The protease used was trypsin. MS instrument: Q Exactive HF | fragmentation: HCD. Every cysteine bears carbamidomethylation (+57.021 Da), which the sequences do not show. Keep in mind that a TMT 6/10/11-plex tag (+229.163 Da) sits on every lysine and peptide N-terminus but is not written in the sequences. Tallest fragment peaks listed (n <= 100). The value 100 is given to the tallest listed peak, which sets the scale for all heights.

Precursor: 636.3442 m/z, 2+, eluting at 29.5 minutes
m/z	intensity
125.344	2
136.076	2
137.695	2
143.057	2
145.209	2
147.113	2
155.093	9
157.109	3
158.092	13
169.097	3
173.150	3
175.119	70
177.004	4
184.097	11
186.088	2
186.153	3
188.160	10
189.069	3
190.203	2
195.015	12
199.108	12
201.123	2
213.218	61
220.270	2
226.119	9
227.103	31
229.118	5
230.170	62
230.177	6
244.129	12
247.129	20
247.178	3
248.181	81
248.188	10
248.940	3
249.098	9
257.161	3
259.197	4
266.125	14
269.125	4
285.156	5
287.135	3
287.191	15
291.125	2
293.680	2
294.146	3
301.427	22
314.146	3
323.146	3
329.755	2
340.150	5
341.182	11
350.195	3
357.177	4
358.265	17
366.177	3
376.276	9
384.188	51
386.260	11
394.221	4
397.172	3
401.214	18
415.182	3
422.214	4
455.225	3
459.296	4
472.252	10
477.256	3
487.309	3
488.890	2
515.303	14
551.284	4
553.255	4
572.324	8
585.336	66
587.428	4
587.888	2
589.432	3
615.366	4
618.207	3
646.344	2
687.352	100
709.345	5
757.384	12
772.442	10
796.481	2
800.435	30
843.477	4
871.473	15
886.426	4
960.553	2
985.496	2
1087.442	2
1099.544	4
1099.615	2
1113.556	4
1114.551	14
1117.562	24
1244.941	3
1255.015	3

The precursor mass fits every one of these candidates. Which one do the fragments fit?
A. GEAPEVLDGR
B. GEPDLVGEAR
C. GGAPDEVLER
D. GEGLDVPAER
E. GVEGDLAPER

E: GVEGDLAPER.

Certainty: high
Assignments:
- b5, 687.352
- y1, 175.119
- y5, 585.336
- whole tag, 230.170
- y3-NH3, 384.188
- internal-PE, 227.103
- b6, 800.435
- y3, 401.214
- a2, 358.265
- b7, 871.473
- b1, 287.191
- b3, 515.303
- y1-NH3, 158.092
- internal-PE-CO, 199.108
- y7, 757.384
- b2, 386.260
- y4, 472.252
- a6, 772.442
- b4, 572.324
- internal-VE, 229.118
- a7, 843.477
- a1, 259.197
- y8, 886.426
- internal-GDLA, 357.177
- y2-NH3, 287.135
- y4-NH3, 455.225
- y1-H2O, 157.109
- internal-EGDL, 415.182
- a3, 487.309
- internal-AP, 169.097
- y9, 985.496
- internal-VE-CO, 201.123